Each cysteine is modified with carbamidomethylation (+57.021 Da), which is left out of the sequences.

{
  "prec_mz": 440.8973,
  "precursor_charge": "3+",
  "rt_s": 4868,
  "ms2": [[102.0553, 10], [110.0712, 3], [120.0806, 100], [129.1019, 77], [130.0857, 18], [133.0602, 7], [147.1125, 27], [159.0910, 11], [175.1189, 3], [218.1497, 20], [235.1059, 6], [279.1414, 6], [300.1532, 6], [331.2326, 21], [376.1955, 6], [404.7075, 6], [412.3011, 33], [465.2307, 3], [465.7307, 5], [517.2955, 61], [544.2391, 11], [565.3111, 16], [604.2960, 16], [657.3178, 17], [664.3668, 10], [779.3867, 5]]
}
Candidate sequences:
* IKNGEDFGELAK	99%
Monoisotopic mass: 1319.6721 Da | Precursor error: -1.6 ppm | Cleavages seen: 7 of 11 | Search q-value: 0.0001 | From protein: Chaperone SurA (surA, Q88QT4) | Taxon: Pseudomonas putida | Measured neutral mass: 1319.670 Da | Residues the ladder does not order: K2-E5, G8-E9
Peaks accounted for: 147.11: y1 | 218.15: y2 | 331.23: y3 | 517.30: y5 | 664.37: y6 | 779.39: y7 | 604.30: y11^2 | 657.32: b6 | 129.10: y1-H2O | 130.09: y1-NH3 | 300.15: internal GEL | 102.06: imm(E) | 120.08: imm(F)

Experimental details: Organism: Pseudomonas putida KT2440. The sample: strain: PaW85 (KT2440 isogenic); material: whole cells; genotype: rluA deletion; medium: M9 glucose + casamino acids; time: mid-log phase. Proteins were subjected to digestion with trypsin. The spectra were recorded on LTQ Orbitrap XL.